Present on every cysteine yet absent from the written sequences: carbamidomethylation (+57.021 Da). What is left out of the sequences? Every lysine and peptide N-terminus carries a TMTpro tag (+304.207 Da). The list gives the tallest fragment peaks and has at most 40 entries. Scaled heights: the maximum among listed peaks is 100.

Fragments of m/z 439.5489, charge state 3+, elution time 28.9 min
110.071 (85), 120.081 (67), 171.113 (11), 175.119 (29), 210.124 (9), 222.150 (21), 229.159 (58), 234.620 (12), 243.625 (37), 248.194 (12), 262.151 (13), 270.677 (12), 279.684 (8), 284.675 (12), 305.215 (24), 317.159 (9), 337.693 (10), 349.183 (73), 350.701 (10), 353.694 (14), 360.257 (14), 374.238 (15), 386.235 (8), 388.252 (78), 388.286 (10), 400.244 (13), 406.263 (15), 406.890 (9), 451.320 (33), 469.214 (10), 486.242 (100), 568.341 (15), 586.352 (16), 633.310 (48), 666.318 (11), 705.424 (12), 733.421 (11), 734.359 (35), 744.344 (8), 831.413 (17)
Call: T[Phospho]PTFHSSR (confident, 99%)
Mods: phosphorylation on T1
Molecular formula: C48[13C]7H87N14[15N]2O19P
Monoisotopic mass: 1315.6247 Da
Cleavages seen: 6 of 7
Protein: Microtubule-actin cross-linking factor 1, isoforms 6/7 (MACF1, O94854)
Residues: 3400-3407
Measured neutral mass: 1315.625 Da
Stretches of unproven order: T1-P2
Labelled peaks: 110.071 is Imm-H, 120.081 is Imm-F, 175.119 is y1, 234.620 is y4-H2O++, 243.625 is y4++, 262.151 is y2, 305.215 is intact tag, 317.159 is y5++, 349.183 is y3, 406.890 is parent-H3PO4+++, 469.214 is y4-NH3, 486.242 is y4, 586.352 is b3-H3PO4, 633.310 is y5, 666.318 is b3-H2O, 733.421 is b4-H3PO4, 734.359 is y6

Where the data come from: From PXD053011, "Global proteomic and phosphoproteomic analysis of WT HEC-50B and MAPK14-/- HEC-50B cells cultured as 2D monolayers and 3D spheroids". The sample analysed here came from Homo sapiens. Recorded for this sample: strain: HEC-50B; material: cells; time: 12 days culture; extract: phosphopeptides (Fe-NTA enrichment); mixed conditions: wild type and MAPK14 knockout, 2D monolayer and 3D spheroid; fraction: 3. The enzyme used for digestion was trypsin. Instrument: Orbitrap Exploris 480, HCD.